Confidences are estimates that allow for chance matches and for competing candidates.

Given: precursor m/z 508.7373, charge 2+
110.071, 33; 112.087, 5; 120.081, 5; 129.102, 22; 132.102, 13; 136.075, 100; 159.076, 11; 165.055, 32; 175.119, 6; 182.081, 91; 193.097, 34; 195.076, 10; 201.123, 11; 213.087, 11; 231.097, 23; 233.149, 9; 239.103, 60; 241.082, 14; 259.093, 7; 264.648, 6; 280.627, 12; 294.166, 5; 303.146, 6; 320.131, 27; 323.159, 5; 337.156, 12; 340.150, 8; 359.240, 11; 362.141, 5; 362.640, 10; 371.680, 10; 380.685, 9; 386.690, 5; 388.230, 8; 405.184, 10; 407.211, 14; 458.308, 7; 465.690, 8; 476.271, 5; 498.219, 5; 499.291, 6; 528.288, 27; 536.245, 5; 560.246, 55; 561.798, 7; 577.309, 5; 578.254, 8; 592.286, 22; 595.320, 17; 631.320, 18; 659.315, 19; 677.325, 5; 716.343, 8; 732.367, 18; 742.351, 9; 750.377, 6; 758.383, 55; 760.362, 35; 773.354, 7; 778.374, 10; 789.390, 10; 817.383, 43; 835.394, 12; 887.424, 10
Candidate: EEYRVTGY
Assignment confidence: 0.99
Error: -1.0 ppm | Explained intensity: 57% | Bond coverage: 7 of 7 | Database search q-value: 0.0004 | From protein: Nucleosome-remodeling factor subunit BPTF (BPTF, Q12830) | Location: 1024-1031 | Observed mass: 1015.460 Da
Ion assignments: 112.09 imm. R-NH3, 136.08 imm. Y, 159.08 TG internal, 182.08 y1, 201.12 VT internal, 231.10 a2, 239.10 y2, 241.08 b2-H2O, 259.09 b2, 280.63 b4-H2O(2+), 340.15 y3, 380.69 b6-H2O(2+), 560.25 b4-H2O, 577.31 y5-H2O, 578.25 b4, 595.32 y5, 659.32 b5-H2O, 677.33 b5, 750.38 a6, 758.38 y6, 760.36 b6-H2O, 778.37 b6, 817.38 b7-H2O, 835.39 b7, 887.42 y7

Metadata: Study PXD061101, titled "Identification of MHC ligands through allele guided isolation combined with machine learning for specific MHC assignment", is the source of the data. Sample species: Homo sapiens. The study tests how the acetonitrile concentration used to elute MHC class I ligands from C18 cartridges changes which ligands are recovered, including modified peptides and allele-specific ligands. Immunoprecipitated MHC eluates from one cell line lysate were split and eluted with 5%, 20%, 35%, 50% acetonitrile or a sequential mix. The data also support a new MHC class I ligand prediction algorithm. Conditions of this sample: strain: LP-1; material: cell line MHC class I immunopeptides; extract: 50% acetonitrile C18 elution. Which protease was used? None; the peptides were measured undigested. Acquired on Q Exactive with HCD.